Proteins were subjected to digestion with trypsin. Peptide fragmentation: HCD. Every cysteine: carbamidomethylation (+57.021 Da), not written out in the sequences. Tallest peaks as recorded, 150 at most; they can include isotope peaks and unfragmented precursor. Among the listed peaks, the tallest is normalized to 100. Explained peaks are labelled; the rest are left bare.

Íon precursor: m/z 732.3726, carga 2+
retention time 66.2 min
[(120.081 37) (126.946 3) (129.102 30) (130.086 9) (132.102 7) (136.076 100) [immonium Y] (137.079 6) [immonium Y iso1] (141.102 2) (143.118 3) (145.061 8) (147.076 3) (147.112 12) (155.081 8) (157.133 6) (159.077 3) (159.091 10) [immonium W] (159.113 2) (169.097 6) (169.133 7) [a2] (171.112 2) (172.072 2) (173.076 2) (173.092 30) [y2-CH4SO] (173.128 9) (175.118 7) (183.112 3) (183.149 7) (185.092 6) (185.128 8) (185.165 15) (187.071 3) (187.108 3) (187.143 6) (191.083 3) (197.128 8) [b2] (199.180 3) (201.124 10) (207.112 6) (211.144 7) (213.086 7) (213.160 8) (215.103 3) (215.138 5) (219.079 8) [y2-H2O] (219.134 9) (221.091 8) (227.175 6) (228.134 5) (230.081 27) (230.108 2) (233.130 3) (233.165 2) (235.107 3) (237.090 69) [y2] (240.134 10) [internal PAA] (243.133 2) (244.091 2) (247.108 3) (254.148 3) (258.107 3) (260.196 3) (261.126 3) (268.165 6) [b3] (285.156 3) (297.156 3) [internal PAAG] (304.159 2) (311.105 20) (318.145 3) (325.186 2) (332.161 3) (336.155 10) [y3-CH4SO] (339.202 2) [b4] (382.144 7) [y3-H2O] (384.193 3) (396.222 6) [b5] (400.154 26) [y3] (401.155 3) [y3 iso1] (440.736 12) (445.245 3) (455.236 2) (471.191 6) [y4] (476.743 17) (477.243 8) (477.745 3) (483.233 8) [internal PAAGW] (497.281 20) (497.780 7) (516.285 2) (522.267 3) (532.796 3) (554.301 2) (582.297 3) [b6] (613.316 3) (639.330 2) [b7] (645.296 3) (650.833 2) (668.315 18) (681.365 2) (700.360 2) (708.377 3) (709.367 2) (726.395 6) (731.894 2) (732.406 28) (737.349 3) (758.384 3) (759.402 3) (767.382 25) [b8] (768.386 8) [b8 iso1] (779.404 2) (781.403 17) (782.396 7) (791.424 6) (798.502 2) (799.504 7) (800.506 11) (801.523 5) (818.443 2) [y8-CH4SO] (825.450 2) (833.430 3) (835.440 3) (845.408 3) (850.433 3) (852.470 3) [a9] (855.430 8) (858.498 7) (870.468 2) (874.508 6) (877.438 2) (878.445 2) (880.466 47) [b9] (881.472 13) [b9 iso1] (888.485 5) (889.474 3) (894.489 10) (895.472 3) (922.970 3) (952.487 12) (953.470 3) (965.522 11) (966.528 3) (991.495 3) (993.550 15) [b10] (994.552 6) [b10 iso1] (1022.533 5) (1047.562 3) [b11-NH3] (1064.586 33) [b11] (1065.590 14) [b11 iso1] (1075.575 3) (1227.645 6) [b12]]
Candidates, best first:
1. VPAAGWGQILAYM(+15.99)A [near certain]
Calculated mass: 1462.7279 Da
Precursor mass error: +1.9 ppm
Cleavages seen: 11 of 13
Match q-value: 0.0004